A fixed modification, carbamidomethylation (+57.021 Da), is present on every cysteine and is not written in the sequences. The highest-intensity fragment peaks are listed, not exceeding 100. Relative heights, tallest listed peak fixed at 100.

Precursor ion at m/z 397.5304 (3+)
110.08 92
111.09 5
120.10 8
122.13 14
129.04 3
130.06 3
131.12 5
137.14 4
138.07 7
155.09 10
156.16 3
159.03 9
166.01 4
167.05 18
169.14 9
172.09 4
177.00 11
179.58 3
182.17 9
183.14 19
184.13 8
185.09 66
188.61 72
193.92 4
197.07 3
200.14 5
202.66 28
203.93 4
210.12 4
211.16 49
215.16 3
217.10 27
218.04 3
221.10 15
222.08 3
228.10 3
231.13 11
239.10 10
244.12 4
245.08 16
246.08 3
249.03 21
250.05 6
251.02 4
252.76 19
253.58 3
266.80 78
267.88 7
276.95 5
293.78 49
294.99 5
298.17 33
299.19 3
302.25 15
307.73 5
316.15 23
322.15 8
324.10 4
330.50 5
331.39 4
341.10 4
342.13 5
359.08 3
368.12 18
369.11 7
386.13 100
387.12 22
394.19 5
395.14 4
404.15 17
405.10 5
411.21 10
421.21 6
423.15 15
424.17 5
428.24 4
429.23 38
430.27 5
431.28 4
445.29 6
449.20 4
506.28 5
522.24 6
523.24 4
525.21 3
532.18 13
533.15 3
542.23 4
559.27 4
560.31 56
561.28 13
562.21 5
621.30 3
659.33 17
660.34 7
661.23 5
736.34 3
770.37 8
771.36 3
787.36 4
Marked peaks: 185.09 is y1+ +R(+10.01) | 316.15 is y2+ +M | 429.23 is y3+ +L | 560.31 is y4+ +M | 659.33 is y5+ +V | 787.36 is y6+ +Q | 394.19 is y6++ | 404.15 is b3+ +HEH | 202.66 is b3++ | 532.18 is b4+ +Q | 266.80 is b4++ | 211.16 is b5+++ +V | 167.05 is y1-H2O+ | 298.17 is y2-H2O+ | 411.21 is y3-H2O+ | 770.37 is y6-NH3+ | 386.13 is b3-H2O+ | 239.10 is a2+ | 110.08 is imm. H | 387.12 is b3-H2O+ 13C | 405.10 is b3+ 13C | 430.27 is y3+ 13C | 533.15 is b4+ 13C | 561.28 is y4+ 13C | 660.34 is y5+ 13C | 771.36 is y6-NH3+ 13C
Call: HEHQVMLMR(+10.01) - 0.99
PTMs: a heavy SILAC label on R9; Formula: C43[13C]6H81N13[15N]4O13S2; Matched intensity: 54%; Protein: Non-POU domain-containing octamer-binding protein (NONO, Q15233); Protein positions: 305-313; Taxon: Homo sapiens; Residues whose order the peaks leave open: H1-H3

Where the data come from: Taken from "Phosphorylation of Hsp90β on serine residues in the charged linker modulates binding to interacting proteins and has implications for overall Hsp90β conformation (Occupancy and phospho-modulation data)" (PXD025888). Sample species: Homo sapiens. Spectra were acquired on Orbitrap Fusion. Fragment masses are of low resolution, good to about 0.5 m/z.